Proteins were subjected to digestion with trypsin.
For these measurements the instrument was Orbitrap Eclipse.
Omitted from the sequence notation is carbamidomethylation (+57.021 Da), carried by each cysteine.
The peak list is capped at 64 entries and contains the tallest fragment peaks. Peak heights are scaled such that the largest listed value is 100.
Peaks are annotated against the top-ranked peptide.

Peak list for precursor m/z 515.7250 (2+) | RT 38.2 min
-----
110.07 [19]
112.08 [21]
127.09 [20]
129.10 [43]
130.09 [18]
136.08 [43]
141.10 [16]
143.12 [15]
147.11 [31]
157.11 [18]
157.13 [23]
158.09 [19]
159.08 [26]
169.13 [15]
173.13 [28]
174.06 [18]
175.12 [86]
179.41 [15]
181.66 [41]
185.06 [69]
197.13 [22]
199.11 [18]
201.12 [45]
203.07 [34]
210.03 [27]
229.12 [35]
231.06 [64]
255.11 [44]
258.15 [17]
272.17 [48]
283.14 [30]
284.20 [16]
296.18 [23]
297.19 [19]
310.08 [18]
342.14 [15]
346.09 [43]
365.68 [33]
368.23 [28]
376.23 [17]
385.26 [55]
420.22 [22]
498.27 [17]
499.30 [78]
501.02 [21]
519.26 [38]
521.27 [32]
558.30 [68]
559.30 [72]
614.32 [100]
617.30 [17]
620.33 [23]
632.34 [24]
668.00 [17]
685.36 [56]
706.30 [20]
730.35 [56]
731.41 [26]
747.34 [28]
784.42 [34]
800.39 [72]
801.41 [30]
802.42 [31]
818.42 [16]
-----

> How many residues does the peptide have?
A total of 9 residues.

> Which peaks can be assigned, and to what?
157.11 y1-H2O
158.09 y1-NH3
175.12 y1
203.07 a2
231.06 b2
346.09 b3
368.23 y3-NH3
385.26 y3
499.30 y4
614.32 y5
685.36 y6
800.39 y7

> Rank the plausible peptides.
DDDADNPLR - firm, 99%

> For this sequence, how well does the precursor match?
The computed m/z is 515.7254; the error is therefore -0.8 ppm.

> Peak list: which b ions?
b2 and b3.

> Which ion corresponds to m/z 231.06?
It is b2 at m/z 231.06: the first 2 residues (DD), charge 1+.

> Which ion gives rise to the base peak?
Assignment for m/z 614.32: y5, i.e. the last 5 residues (DNPLR), charge 1+.